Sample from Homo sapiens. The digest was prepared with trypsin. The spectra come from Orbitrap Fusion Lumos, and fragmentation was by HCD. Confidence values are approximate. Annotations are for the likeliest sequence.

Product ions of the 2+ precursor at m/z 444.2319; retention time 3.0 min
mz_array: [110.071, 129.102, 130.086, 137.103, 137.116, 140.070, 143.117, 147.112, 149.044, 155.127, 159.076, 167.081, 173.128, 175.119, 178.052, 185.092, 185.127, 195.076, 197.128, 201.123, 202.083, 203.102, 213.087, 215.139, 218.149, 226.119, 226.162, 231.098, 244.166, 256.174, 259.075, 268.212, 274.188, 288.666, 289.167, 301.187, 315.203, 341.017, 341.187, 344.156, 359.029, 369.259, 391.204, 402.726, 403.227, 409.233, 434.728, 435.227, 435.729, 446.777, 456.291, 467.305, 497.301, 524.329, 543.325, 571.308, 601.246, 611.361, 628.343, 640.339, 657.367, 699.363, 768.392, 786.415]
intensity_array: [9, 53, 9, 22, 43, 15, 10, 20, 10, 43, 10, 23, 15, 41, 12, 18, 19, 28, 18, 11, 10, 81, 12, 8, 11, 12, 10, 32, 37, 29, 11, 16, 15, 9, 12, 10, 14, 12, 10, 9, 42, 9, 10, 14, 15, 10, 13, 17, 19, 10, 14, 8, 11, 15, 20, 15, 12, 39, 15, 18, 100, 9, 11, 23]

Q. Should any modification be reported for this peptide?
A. Yep: a heavy SILAC label on K8.

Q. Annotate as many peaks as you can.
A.
* 137.116 = y1-18
* 155.127 = y1
* 203.102 = a2
* 213.087 = b2-18
* 231.098 = b2
* 256.174 = y2
* 369.259 = y3
* 435.227 = prec-18^2
* 435.729 = prec-18^2 isotope
* 456.291 = y4
* 543.325 = y5
* 640.339 = y6-17
* 657.367 = y6
* 768.392 = y7-18
* 786.415 = y7

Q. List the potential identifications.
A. {"TENSSLTK[Label:13C(6)15N(2)]": "near certain"}

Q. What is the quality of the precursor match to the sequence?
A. +0.6 ppm, based on a calculated m/z of 444.2316.